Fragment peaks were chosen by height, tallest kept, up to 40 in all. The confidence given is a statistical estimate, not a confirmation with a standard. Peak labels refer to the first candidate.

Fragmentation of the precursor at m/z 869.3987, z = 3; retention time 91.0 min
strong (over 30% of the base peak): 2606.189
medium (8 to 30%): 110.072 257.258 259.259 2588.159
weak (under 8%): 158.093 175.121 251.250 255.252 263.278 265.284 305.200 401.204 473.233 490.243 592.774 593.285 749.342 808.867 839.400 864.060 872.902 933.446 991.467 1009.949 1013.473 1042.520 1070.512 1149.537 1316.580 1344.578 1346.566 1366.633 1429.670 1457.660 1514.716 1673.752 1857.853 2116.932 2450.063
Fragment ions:
ion	m/z
precursor	2606.19
Imm-H	110.07
y14	1673.75
b13	1857.85
b9	1457.66
b6	1070.51
y1	175.12
b8	1344.58
y10	1149.54
a9	1429.67
b5	933.45
a8	1316.58
y4	490.24
b7(2+)	592.77
y1-NH3	158.09
b15	2116.93
y8	991.47
y6	749.34
LGTE internal	401.20
Possible sequences:
1. (+304.21)-C(+57.02)QPNEHNC(+57.02)LGTELC(+57.02)VPMSR, 99%
Theoretical neutral mass: 2605.1830 Da
Bond coverage: 9 of 18
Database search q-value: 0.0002
Measured neutral mass: 2605.174 Da

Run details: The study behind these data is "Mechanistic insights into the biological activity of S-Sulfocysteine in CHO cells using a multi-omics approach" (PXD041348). Origin (species): Cricetulus griseus. Experimental condition: run type: fraction series; strain: CHO-K1 GS; material: cells; extract: tryptic peptides, high pH reversed-phase fraction; fraction: fraction 2. The proteins had been digested by trypsin. Instrument = timsTOF Pro.